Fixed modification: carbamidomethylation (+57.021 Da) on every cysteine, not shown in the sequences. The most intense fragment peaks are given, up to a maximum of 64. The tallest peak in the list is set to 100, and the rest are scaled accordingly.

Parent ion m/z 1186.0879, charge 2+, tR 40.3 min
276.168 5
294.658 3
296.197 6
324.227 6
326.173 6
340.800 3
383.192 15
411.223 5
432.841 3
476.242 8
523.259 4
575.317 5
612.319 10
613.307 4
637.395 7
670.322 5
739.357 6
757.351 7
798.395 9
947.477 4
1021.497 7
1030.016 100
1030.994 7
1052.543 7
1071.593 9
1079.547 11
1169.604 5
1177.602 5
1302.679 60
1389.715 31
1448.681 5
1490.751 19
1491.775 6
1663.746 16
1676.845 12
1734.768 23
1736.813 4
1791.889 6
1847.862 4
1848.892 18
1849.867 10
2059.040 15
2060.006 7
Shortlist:
1. VVDPIIASENSGEYVWGNFFK, 90%
Precursor mass error: +3.4 ppm; From protein: Oxidoreductase, short chain dehydrogenase/reductase family (MXAN_1171, Q1DD42); Residues: 499-519; Neutral mass: 2370.161 Da; Order not fixed by the main ion series: V1-P4, S8-V15, G17-K21
Matched peaks: 411.223 (b4+); 612.319 (y5+); 637.395 (b6+); 798.395 (y6+); 1663.746 (y14+); 1734.768 (y15+); 1847.862 (y16+); 2060.006 (b19-H2O+)

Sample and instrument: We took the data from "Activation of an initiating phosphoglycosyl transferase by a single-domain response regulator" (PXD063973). Taxonomy: Myxococcus xanthus DK 1622. Sample details: strain: DK1622 background; material: cells. Proteins were digested with trypsin. The peptide ions were fragmented by HCD; the mass spectrometer was Orbitrap Exploris 480.